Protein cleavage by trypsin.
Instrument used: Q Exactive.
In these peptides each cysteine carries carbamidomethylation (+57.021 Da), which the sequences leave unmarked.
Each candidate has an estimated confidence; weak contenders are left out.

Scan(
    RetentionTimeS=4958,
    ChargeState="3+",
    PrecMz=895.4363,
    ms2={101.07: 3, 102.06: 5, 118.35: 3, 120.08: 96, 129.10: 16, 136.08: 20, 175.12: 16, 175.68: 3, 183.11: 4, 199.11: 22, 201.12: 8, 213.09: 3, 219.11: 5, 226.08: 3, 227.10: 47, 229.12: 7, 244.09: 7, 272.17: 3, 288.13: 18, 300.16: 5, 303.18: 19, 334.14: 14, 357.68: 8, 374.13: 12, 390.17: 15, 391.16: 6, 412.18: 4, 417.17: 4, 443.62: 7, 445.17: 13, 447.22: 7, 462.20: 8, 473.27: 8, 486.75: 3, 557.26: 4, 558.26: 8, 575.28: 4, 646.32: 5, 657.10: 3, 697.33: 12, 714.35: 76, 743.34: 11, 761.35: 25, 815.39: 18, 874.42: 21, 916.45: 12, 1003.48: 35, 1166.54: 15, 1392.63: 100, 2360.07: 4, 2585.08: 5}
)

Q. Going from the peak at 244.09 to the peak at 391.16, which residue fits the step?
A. The spacing comes out at 147.07. That corresponds to phenylalanine (F), residue mass 147.07.

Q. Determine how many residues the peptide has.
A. Residue count: 24.

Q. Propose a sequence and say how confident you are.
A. QDFALADIFASLPEYSTTPANEQR
Est. probability: 99%

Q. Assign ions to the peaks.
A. 175.12 y1 | 303.18 y2 | 714.35 y6 | 357.68 y6++ | 815.39 y7 | 916.45 y8 | 1003.48 y9 | 1166.54 y10 | 1392.63 y12 | 244.09 b2 | 391.16 b3 | 462.20 b4 | 575.28 b5 | 646.32 b6 | 761.35 b7 | 874.42 b8 | 697.33 y6-NH3 | 226.08 b2-H2O | 374.13 b3-NH3 | 445.17 b4-NH3 | 557.26 b5-H2O | 558.26 b5-NH3 | 743.34 b7-H2O | 101.07 a1 | 183.11 int(SL-H2O) | 199.11 int(TP) | 201.12 int(SL) | 219.11 int(FA) | 227.10 int(PE) | 229.12 int(DI) | 300.16 int(LAD) | 334.14 int(DFA) | 390.17 int(PEY) | 412.18 int(PANE) | 447.22 int(DFAL) | 102.06 imm. E | 120.08 imm. F | 136.08 imm. Y

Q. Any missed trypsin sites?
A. There are none.

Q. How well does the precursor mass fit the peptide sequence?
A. The error is +3.9 ppm, given a calculated m/z of 895.4328.

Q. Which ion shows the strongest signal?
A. You are looking at y12 at m/z 1392.63, which corresponds to the last 12 residues (PEYSTTPANEQR), charge 1+.

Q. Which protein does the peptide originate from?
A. Phosphoglucomutase (FUT82_03595, A0AAE6IRY7, Treponema phagedenis), residues 479 to 502 (shared; other genes: 1).